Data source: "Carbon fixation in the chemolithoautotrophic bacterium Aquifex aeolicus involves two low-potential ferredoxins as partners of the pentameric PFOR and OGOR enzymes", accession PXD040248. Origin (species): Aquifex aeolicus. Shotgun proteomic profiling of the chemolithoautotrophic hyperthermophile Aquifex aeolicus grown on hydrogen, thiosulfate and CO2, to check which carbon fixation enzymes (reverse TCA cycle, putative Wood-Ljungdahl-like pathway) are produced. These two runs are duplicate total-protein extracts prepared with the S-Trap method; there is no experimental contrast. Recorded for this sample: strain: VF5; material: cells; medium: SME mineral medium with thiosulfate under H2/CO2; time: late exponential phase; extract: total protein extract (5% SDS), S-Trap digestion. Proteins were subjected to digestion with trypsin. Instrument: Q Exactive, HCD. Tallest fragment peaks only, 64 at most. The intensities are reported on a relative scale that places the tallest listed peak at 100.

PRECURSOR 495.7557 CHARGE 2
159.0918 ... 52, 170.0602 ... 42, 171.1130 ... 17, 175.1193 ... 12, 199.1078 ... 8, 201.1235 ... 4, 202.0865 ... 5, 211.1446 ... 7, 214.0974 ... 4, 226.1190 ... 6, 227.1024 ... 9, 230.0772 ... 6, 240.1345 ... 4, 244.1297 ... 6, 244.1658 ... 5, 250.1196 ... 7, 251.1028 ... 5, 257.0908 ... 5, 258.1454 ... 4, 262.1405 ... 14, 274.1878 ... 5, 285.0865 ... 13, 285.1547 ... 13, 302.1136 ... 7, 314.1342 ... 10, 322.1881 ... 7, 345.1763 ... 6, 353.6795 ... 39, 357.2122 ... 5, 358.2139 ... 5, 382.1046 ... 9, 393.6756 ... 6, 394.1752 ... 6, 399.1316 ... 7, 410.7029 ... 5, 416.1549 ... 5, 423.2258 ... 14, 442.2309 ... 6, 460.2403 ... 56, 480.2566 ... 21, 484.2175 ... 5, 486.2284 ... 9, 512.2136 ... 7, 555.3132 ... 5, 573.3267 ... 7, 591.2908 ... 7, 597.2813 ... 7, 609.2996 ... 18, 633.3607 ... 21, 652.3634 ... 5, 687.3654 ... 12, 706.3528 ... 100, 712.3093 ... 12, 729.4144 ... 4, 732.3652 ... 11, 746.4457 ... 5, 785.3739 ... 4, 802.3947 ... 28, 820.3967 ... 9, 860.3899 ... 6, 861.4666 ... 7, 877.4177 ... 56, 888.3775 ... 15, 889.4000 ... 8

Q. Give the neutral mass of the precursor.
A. 989.497 Da, obtained as 2 × (m/z − 1.00728).

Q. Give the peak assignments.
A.
  171.1130 b2+
  175.1193 y1+
  199.1078 internal PE-CO
  227.1024 internal PE
  285.1547 b3+
  314.1342 internal PES
  322.1881 y2+
  353.6795 y6++
  410.7029 y7++
  480.2566 y4+
  591.2908 y5-H2O+
  609.2996 y5+
  706.3528 y6+
  820.3967 y7+
  860.3899 y8-NH3+
  877.4177 y8+

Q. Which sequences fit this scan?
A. IGNPESAFR
Match confidence: 99%
Not ruled out: none in contention

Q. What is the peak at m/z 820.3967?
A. The ion y7+ gives the peak at m/z 820.3967; it corresponds to the last 7 residues (NPESAFR), charge 1+.

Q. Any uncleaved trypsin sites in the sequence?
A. No missed sites.